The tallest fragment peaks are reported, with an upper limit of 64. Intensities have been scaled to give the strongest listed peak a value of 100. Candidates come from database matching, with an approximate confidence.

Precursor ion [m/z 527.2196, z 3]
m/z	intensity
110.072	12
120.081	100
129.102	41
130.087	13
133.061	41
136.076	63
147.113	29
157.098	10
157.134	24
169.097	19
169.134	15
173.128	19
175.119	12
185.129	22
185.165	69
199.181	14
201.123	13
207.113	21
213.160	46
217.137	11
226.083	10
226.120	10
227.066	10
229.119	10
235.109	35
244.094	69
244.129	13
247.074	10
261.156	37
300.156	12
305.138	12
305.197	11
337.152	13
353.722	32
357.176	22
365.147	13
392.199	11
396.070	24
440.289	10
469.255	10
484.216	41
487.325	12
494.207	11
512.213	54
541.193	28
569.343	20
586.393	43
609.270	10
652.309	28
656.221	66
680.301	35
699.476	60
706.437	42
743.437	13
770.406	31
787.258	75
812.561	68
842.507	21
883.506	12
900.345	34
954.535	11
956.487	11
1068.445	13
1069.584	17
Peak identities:
immonium F: 120.081
y1-H2O: 129.102
y1-NH3: 130.087
immonium Y: 136.076
y1: 147.113
a2: 207.113
b2: 235.109
y2-NH3: 244.129
y2: 261.156
SGGY internal: 365.147
y3: 392.199
MDC(mmts) internal: 396.070
a5: 484.216
b5-H2O: 494.207
b5: 512.213
y4: 541.193
b6: 609.270
a7: 652.309
y5: 656.221
b7: 680.301
y6: 787.258
y7: 900.345
y9: 1068.445
Matches:
- FSGGYPALMDC(mmts)MNK - 99%
Theoretical neutral mass: 1578.6339 Da; Precursor error: +1.9 ppm; Intensity explained: 46%; Cleavages seen: 10 of 13; Precursor neutral mass: 1578.637 Da

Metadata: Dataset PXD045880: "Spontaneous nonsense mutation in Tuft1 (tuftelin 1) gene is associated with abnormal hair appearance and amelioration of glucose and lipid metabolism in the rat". The biological material was derived from Rattus norvegicus. The sample: strain: BXH6 recombinant inbred; material: liver; genotype: wild type. Proteolysis: trypsin. Instrument: Orbitrap Exploris 480, HCD.